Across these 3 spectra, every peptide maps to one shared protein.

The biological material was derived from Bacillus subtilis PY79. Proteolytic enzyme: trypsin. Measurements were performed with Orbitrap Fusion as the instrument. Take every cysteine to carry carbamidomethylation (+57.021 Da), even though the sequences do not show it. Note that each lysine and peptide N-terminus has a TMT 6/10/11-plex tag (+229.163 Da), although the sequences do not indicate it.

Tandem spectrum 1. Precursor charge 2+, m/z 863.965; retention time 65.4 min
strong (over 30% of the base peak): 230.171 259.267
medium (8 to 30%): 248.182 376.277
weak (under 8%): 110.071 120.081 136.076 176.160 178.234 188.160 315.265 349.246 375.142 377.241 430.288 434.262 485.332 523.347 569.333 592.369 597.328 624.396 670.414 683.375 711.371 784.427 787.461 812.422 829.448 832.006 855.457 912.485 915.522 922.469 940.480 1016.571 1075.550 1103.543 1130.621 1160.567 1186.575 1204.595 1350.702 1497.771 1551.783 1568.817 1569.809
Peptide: FGYNTQYTFK
How sure: confident
Fragment annotation:
ion	m/z
y1	376.277
y2	523.347
y3	624.396
y4	787.461
y5	915.522
y6	1016.571
y7	1130.621
y9	1350.702
b1	377.241
b2	434.262
b3	597.328
b4	711.371
b5	812.422
b6	940.480
b7	1103.543
b8	1204.595
b6-H2O	922.469
b8-H2O	1186.575
a1	349.246
a3	569.333
a4	683.375
a5	784.427
a6	912.485
a7	1075.550
prec-NH3^2	855.457
imm F	120.081
imm Y	136.076
whole tag	230.171

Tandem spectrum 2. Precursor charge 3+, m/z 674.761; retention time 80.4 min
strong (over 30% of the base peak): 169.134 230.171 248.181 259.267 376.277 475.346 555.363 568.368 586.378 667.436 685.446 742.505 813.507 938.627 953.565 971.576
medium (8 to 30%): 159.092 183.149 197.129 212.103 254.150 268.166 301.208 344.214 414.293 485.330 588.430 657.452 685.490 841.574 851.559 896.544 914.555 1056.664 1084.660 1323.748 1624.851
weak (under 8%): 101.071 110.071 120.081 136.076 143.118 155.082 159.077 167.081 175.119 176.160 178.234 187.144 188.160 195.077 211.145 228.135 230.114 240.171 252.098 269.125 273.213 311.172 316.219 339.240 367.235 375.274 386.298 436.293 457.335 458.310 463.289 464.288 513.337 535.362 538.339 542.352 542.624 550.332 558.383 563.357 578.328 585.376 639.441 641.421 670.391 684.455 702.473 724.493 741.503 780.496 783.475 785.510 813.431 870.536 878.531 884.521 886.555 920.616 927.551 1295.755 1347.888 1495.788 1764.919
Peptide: AIATVQTGIPVGPLVK
How sure: confident
Fragment annotation:
ion	m/z
y1	376.277
y2	475.346
y3	588.430
y5	742.505
y6	841.574
y7	938.627
b1	301.208
b2	414.293
b3	485.330
b4	586.378
b5	685.446
b6	813.507
b7	914.555
b8	971.576
b9	1084.660
b4-H2O	568.368
b5-H2O	667.436
b7-H2O	896.544
b8-H2O	953.565
a1	273.213
a2	386.298
a3	457.335
a4	558.383
a5	657.452
a6	785.510
a7	886.555
a9	1056.664
internal-GP	155.082
internal-TG	159.077
internal-PV-CO	169.134
internal-IP-CO	183.149
internal-PV	197.129
internal-IP	211.145
internal-QT-H2O	212.103
internal-VQ	228.135
internal-QT	230.114
internal-PVG	254.150
internal-GIP	268.166
internal-GIPV	367.235
internal-PVGPL	464.288
internal-PVGPLV	563.357
imm Q	101.071
whole tag	230.171

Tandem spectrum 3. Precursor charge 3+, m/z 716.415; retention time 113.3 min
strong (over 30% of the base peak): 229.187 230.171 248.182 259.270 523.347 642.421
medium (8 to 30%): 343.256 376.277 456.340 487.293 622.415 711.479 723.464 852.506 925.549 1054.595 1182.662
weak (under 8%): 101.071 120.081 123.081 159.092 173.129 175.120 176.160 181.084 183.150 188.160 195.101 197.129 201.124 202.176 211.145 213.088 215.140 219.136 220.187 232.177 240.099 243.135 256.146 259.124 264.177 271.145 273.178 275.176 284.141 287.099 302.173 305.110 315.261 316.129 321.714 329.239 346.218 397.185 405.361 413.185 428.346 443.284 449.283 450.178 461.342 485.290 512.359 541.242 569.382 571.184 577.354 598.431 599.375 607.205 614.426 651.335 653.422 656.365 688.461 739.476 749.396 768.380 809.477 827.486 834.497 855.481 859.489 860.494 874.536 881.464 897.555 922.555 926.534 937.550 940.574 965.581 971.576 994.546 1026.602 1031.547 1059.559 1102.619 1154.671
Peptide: IIWPWEQLETVFK
How sure: confident
Fragment annotation:
ion	m/z
y1	376.277
y2	523.347
y3	622.415
y4	723.464
y5	852.506
b1	343.256
b2	456.340
b3	642.421
b4	739.476
b5	925.549
b6	1054.595
b7	1182.662
y5-H2O	834.497
a1	315.261
a2	428.346
a3	614.426
a4	711.479
a5	897.555
a6	1026.602
internal-PWE	413.185
internal-PWEQ	541.242
imm Q	101.071
imm F	120.081
imm W	159.092
whole tag	230.171

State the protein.
Uncharacterized FAD-linked oxidoreductase YvdP (yvdP, O06997).

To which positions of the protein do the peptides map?
AIATVQTGIPVGPLVK (96-111), FGYNTQYTFK (188-197), IIWPWEQLETVFK (210-222).

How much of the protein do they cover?
Residues covered: 39; residues in the protein: 447; coverage: 9%.